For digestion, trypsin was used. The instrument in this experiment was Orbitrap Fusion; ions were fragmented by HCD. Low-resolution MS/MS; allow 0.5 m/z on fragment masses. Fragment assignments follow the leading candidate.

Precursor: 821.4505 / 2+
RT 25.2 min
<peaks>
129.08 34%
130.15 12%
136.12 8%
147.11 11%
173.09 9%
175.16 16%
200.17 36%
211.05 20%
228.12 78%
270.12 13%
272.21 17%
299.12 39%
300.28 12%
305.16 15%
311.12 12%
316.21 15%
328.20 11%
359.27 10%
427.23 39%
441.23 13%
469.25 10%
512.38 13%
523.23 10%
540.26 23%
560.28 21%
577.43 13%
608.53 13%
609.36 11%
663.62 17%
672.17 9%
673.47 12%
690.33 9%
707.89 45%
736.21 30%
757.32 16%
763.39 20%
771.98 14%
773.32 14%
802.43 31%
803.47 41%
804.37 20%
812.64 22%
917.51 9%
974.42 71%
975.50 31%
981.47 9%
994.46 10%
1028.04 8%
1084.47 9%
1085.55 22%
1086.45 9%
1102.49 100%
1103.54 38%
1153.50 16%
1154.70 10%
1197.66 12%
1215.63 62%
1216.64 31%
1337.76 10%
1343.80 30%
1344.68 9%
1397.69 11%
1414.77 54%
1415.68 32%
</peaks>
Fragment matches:
- y1, 147.11
- y3, 305.16
- y5, 560.28
- y6, 673.47
- y7, 802.43
- y8, 917.51
- y9, 974.42
- y10, 1102.49
- y11, 1215.63
- y11++, 608.53
- y12, 1343.80
- y13, 1414.77
- y13++, 707.89
- y14++, 771.98
- b2, 228.12
- b3, 299.12
- b4, 427.23
- b5, 540.26
- b12, 1337.76
- y1-H2O, 129.08
- y10-NH3, 1085.55
- y11-H2O, 1197.66
- y13-NH3, 1397.69
- b2-NH3, 211.05
- b5-NH3, 523.23
- a2, 200.17
- p-H2O++, 812.64
- y9 isotope, 975.50
- y10-NH3 isotope, 1086.45
- y10 isotope, 1103.54
- y11 isotope, 1216.64
- y12 isotope, 1344.68
- y13 isotope, 1415.68
Call: VQAQIQGDEIRVTGK
Conf.: 99%
Modifications: none | Elemental formula: C69H120N22O24 | Theoretical neutral mass: 1640.8846 Da | Explained intensity: 70% | Backbone bonds with an ion: 12 of 14 | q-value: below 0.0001 | Precursor neutral mass: 1640.886 Da | Residues the ladder does not order: R11-V12, T13-G14